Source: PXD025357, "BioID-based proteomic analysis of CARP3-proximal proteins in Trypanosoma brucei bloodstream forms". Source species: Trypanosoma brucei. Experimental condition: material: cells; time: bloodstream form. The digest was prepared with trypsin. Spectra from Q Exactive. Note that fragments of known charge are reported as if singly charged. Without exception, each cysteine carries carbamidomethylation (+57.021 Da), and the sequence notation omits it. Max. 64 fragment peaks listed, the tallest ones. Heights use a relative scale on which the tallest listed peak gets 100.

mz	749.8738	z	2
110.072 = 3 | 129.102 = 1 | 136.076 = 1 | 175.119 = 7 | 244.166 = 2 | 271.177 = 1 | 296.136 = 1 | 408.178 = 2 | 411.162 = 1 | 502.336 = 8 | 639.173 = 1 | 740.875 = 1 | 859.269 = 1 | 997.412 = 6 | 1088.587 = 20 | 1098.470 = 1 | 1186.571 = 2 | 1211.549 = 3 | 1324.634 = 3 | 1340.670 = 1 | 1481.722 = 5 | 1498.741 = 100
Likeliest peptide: SAHDWREDTLIR
ID confidence: near certain
Close rivals: none in contention
Mods: none | Formula: C64H99N21O21 | Error: +0.4 ppm | Matched intensity: 91% | Protein's organism: Trypanosoma brucei | Stretches of unproven order: S1-A2, W5-D8
Peaks accounted for:
110.072 = 3 (imm H) | 129.102 = 1 (?) | 136.076 = 1 (?) | 175.119 = 7 (y1) | 244.166 = 2 (?) | 271.177 = 1 (y2-17) | 296.136 = 1 (b3) | 408.178 = 2 (?) | 411.162 = 1 (b4) | 502.336 = 8 (y4) | 639.173 = 1 (?) | 740.875 = 1 (precursor-18(2+)) | 859.269 = 1 (?) | 997.412 = 6 (b8) | 1088.587 = 20 (y8) | 1098.470 = 1 (b9) | 1186.571 = 2 (?) | 1211.549 = 3 (b10) | 1324.634 = 3 (b11) | 1340.670 = 1 (y10) | 1481.722 = 5 (?) | 1498.741 = 100 (precursor)